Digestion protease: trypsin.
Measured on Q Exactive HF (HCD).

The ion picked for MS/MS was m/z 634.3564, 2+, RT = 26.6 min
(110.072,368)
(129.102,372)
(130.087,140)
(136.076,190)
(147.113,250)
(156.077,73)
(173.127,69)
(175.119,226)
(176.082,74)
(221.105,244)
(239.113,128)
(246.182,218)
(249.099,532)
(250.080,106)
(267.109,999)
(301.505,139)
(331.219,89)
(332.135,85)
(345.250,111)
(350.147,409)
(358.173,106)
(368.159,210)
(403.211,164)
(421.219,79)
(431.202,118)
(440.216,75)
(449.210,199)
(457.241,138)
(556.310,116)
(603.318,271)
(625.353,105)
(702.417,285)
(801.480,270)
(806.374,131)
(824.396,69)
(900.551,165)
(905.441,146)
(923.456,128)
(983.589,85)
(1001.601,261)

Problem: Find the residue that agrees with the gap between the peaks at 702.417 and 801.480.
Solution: For a gap of 99.063, the match is valine (V), with residue mass 99.068.

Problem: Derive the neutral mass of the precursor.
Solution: Taking the proton mass 1.00728 off the m/z and then multiplying by 2 gives 1266.698 Da.

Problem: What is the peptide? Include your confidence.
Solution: {"EHTVVGSNVVVK": 0.99}

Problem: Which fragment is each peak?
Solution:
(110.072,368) imm(H)
(129.102,372) y1-18
(130.087,140) y1-17
(136.076,190) none
(147.113,250) y1
(156.077,73) none
(173.127,69) none
(175.119,226) none
(176.082,74) none
(221.105,244) none
(239.113,128) a2
(246.182,218) y2
(249.099,532) b2-18
(250.080,106) none
(267.109,999) b2
(301.505,139) none
(331.219,89) none
(332.135,85) none
(345.250,111) y3
(350.147,409) b3-18
(358.173,106) int VGSN
(368.159,210) b3
(403.211,164) none
(421.219,79) none
(431.202,118) none
(440.216,75) none
(449.210,199) b4-18
(457.241,138) none
(556.310,116) none
(603.318,271) none
(625.353,105) prec-18(2+)
(702.417,285) y7
(801.480,270) y8
(806.374,131) b8-18
(824.396,69) b8
(900.551,165) y9
(905.441,146) b9-18
(923.456,128) b9
(983.589,85) y10-18
(1001.601,261) y10

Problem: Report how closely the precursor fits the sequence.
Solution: The calculated m/z equals 634.3539; accordingly, the error equals +4.0 ppm.

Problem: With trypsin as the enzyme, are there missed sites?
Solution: Count: 0.

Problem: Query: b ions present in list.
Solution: b2, b3, b8 and b9.

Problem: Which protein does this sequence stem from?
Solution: Mannose-1-phosphate guanyltransferase (OGH68_05600, A0ABY6IHB4), residues 22 to 33.